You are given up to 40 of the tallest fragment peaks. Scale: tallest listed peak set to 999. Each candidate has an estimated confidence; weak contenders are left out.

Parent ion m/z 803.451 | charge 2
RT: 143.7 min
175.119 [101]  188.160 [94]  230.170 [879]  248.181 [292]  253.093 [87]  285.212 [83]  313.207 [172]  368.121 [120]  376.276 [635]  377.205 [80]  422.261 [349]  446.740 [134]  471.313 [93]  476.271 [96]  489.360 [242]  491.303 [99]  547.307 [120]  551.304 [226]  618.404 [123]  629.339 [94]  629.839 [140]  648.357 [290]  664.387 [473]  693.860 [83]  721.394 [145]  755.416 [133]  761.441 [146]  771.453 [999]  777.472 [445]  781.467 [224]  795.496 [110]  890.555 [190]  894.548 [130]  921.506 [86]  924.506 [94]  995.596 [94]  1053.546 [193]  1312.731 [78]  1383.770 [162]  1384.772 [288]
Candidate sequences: {"(tmt)-M(ox)YATIYELK(tmt)": "99%"}
Modifications: a TMT 6/10/11-plex tag on the N-terminus, oxidation on M1 and a TMT 6/10/11-plex tag on K9; Theoretical neutral mass: 1604.8890 Da; Intensity explained: 50%; Cleavages seen: 7 of 8; Source protein: Neutrophil gelatinase-associated lipocalin (LCN2, P80188); Order not fixed by the main ion series: Y2-A3
Fragment assignments: 230.17: intact tag, 376.28: y1, 377.21: b1, 476.27: b2-CH4SO, 489.36: y2, 547.31: b3-CH4SO, 618.40: y3, 648.36: b4-CH4SO, 761.44: b5-CH4SO, 771.45: precursor-CH4SO^2, 781.47: y4, 894.55: y5, 924.51: b6-CH4SO, 995.60: y6, 1053.55: b7-CH4SO

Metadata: In terms of species, the sample is from Homo sapiens. Experimental condition: material: lung tissue; clinical group: never-smoker lung adenocarcinoma without EGFR or ALK alteration; extract: tryptic peptides, high-pH reversed-phase fraction, global proteome; fraction: 5. The digest was prepared with trypsin. Run on Q Exactive, fragmented with HCD.